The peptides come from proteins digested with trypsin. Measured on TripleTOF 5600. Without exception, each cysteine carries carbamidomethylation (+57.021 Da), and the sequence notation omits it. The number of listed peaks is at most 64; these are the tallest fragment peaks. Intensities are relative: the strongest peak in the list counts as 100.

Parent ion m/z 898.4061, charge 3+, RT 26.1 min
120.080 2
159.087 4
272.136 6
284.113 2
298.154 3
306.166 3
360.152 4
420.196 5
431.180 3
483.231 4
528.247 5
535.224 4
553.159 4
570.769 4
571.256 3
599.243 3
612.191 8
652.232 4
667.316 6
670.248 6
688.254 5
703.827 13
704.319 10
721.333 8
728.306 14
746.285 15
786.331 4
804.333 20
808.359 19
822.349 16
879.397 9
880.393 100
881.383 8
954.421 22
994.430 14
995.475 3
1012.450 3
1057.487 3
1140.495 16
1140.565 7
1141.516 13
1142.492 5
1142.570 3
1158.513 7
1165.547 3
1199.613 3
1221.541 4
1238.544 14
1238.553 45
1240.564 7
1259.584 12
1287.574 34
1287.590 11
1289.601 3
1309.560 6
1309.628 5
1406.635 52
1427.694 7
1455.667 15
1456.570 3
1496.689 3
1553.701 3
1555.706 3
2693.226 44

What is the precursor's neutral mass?
(m/z − 1.00728) × 3 = 2692.196 Da.

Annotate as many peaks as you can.
120.080 (imm(F)), 272.136 (b2), 360.152 (internal PFD), 420.196 (y3), 483.231 (b4), 528.247 (internal PAPFD), 535.224 (y4), 571.256 (y10^2), 667.316 (b6), 703.827 (y13^2), 721.333 (y6), 808.359 (y7), 879.397 (y8), 954.421 (b9), 994.430 (y9), 1057.487 (y19^2), 1140.495 (b10), 1141.516 (y10), 1221.541 (y11-17), 1238.544 (y11), 1259.584 (a11), 1287.574 (b11), 1289.601 (y23^2), 1309.560 (y12), 1406.635 (y13), 1455.667 (b13), 1553.701 (y14)

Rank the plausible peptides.
DRPNPSTGEWFPAPFDASSVDNMR
Confidence in the match: 99%

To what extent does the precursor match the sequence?
From the calculated m/z, 898.4065, an error of -0.4 ppm follows.

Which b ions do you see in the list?
b2, b4, b6, b9, b10, b11 and b13.

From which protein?
Glycerol-3-phosphate acyltransferase, chloroplastic (ATS1, Q43307), residues 326 to 349; the same sequence is also encoded elsewhere (other genes: 3).

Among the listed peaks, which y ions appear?
y3, y4, y6, y7, y8, y9, y10, y11, y12, y13, y14, y19 and y23.